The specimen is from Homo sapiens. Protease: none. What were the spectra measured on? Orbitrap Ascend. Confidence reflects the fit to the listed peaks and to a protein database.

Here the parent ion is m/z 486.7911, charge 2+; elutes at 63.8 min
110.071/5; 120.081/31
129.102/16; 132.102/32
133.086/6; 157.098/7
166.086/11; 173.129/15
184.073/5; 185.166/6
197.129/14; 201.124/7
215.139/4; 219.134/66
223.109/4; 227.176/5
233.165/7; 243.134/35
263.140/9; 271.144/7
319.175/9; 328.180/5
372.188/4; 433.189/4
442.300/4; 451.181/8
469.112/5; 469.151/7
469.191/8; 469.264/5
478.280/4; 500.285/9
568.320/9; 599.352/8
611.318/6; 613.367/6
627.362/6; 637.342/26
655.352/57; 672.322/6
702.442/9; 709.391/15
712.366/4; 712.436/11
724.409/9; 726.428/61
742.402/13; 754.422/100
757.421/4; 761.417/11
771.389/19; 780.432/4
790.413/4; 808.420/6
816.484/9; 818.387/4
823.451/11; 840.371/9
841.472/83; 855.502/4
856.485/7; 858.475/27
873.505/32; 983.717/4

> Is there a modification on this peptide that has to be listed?
No, there is none to report.

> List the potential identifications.
VGNTKVLEI - 99%

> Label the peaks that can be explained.
129.102 (a2) | 132.102 (y1) | 157.098 (b2) | 243.134 (y2-18) | 271.144 (b3) | 372.188 (b4) | 442.300 (int TKVL) | 478.280 (parent-17^2) | 500.285 (b5) | 599.352 (b6) | 702.442 (y6) | 712.436 (b7) | 816.484 (y7) | 841.472 (b8) | 855.502 (y8-18) | 856.485 (y8-17) | 873.505 (y8)

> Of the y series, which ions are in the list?
y1, y6, y7 and y8.